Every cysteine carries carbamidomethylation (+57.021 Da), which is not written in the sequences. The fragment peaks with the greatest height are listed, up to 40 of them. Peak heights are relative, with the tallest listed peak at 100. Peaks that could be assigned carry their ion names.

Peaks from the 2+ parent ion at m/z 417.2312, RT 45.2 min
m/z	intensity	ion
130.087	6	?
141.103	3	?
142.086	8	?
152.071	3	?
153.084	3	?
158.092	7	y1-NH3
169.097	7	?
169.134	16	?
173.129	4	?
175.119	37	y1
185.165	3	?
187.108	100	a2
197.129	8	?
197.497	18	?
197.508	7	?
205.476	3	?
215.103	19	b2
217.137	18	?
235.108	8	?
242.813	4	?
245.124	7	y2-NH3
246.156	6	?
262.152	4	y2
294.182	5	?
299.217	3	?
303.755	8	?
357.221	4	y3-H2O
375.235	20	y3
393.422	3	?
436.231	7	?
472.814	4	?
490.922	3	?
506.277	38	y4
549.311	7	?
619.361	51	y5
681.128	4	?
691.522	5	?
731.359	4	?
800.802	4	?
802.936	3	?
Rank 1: DVLMISR
How sure: 0.99
Also possible: none
Molecular formula: C35H64N10O11S; Theoretical neutral mass: 832.4477 Da; Precursor mass error: +0.2 ppm; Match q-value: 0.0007; Neutral mass: 832.448 Da; Order not fixed by the main ion series: D1-V2

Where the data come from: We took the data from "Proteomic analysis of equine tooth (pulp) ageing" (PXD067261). Derived from Equus caballus. Sample details: material: dental pulp of cheek tooth; extract: guanidine hydrochloride extract. Proteins were proteolysed with trypsin. Analysis was carried out on Q Exactive HF.